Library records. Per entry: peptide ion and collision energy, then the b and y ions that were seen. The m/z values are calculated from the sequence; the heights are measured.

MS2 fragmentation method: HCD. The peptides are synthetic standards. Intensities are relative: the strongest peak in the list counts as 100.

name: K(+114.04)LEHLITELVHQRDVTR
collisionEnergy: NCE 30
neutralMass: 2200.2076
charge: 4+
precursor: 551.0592
peaks:
  - [175.119, 4, "y1"]
  - [243.140, 1, "b3(2+)"]
  - [311.669, 5, "b4(2+)"]
  - [356.229, 1, "b2"]
  - [368.211, 8, "b5(2+)"]
  - [375.235, 4, "y3"]
  - [387.714, 3, "y6(2+)"]
  - [418.230, 1, "y10(3+)"]
  - [424.753, 4, "b6(2+)"]
  - [451.913, 6, "y11(3+)"]
  - [456.244, 7, "y7(2+)"]
  - [475.277, 2, "b7(2+)"]
  - [489.607, 4, "y12(3+)"]
  - [505.778, 11, "y8(2+)"]
  - [527.302, 5, "y13(3+)"]
  - [539.798, 4, "b8(2+)"]
  - [562.320, 18, "y9(2+)"]
  - [572.988, 8, "y14(3+)"]
  - [616.003, 8, "y15(3+)"]
  - [622.331, 15, "b4"]
  - [626.841, 23, "y10(2+)"]
  - [653.697, 5, "y16(3+)"]
  - [677.365, 100, "y11(2+)"]
  - [733.907, 39, "y12(2+)"]
  - [735.415, 13, "b5"]
  - [790.449, 12, "y13(2+)"]
  - [923.500, 2, "y15(2+)"]

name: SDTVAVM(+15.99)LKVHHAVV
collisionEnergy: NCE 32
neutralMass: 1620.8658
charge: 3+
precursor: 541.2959
peaks:
  - [118.086, 8, "y1"]
  - [203.066, 74, "b2"]
  - [217.155, 11, "y2"]
  - [304.114, 35, "b3"]
  - [425.251, 20, "y4"]
  - [525.300, 18, "y9(2+)"]
  - [562.310, 10, "y5"]
  - [574.834, 25, "y10(2+)"]
  - [610.353, 100, "y11(2+)"]
  - [659.887, 39, "y12(2+)"]
  - [661.378, 10, "y6"]
  - [710.411, 36, "y13(2+)"]
  - [767.924, 7, "y14(2+)"]
  - [789.473, 10, "y7"]
  - [902.557, 10, "y8"]
  - [1049.592, 12, "y9"]
  - [1148.661, 3, "y10"]
  - [1219.698, 3, "y11"]

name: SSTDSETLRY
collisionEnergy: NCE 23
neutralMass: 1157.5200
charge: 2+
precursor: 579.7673
peaks:
  - [175.071, 58, "b2"]
  - [182.081, 18, "y1"]
  - [276.119, 5, "b3"]
  - [338.182, 33, "y2"]
  - [391.146, 27, "b4"]
  - [451.266, 18, "y3"]
  - [478.178, 13, "b5"]
  - [489.230, 31, "b9(2+)"]
  - [492.735, 62, "y8(2+)"]
  - [536.251, 13, "y9(2+)"]
  - [552.314, 55, "y4"]
  - [607.221, 7, "b6"]
  - [681.357, 51, "y5"]
  - [708.268, 5, "b7"]
  - [768.389, 95, "y6"]
  - [821.352, 2, "b8"]
  - [883.416, 100, "y7"]
  - [977.453, 20, "b9"]
  - [984.463, 100, "y8"]

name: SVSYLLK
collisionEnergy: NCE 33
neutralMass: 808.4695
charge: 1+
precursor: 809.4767
peaks:
  - [147.113, 49, "y1"]
  - [187.108, 69, "b2"]
  - [260.197, 89, "y2"]
  - [274.140, 100, "b3"]
  - [373.281, 80, "y3"]
  - [437.203, 87, "b4"]
  - [536.344, 49, "y4"]
  - [550.287, 69, "b5"]
  - [623.376, 73, "y5"]
  - [663.371, 9, "b6"]
  - [722.445, 2, "y6"]

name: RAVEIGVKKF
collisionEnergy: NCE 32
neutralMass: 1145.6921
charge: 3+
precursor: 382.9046
peaks:
  - [166.086, 28, "y1"]
  - [228.146, 13, "b2"]
  - [289.687, 4, "y5(2+)"]
  - [294.181, 24, "y2"]
  - [327.214, 49, "b3"]
  - [346.229, 3, "y6(2+)"]
  - [422.276, 13, "y3"]
  - [456.257, 100, "b4"]
  - [569.341, 4, "b5"]
  - [578.366, 15, "y5"]
  - [626.362, 10, "b6"]
  - [691.450, 3, "y6"]
  - [725.430, 6, "b7"]
  - [853.525, 3, "b8"]

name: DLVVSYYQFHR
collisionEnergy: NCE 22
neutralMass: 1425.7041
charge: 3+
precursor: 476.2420
peaks:
  - [175.119, 3, "y1"]
  - [229.118, 45, "b2"]
  - [312.178, 2, "y2"]
  - [328.187, 12, "b3"]
  - [375.688, 2, "y5(2+)"]
  - [427.255, 2, "b4"]
  - [457.219, 10, "y6(2+)"]
  - [459.246, 5, "y3"]
  - [500.735, 47, "y7(2+)"]
  - [550.270, 92, "y8(2+)"]
  - [587.305, 5, "y4"]
  - [599.804, 100, "y9(2+)"]
  - [750.368, 8, "y5"]
  - [913.432, 4, "y6"]
  - [1000.464, 13, "y7"]

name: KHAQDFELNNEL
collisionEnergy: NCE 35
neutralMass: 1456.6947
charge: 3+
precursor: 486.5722
peaks:
  - [132.102, 100, "y1"]
  - [233.132, 2, "b4(2+)"]
  - [261.145, 1, "y2"]
  - [266.161, 17, "b2"]
  - [290.646, 10, "b5(2+)"]
  - [337.198, 15, "b3"]
  - [364.180, 21, "b6(2+)"]
  - [428.701, 50, "b7(2+)"]
  - [465.257, 9, "b4"]
  - [485.243, 23, "b8(2+)"]
  - [542.265, 21, "b9(2+)"]
  - [580.284, 23, "b5"]
  - [599.286, 11, "b10(2+)"]
  - [663.807, 2, "b11(2+)"]
  - [727.352, 21, "b6"]
  - [856.395, 54, "b7"]
  - [969.479, 24, "b8"]
  - [1083.522, 11, "b9"]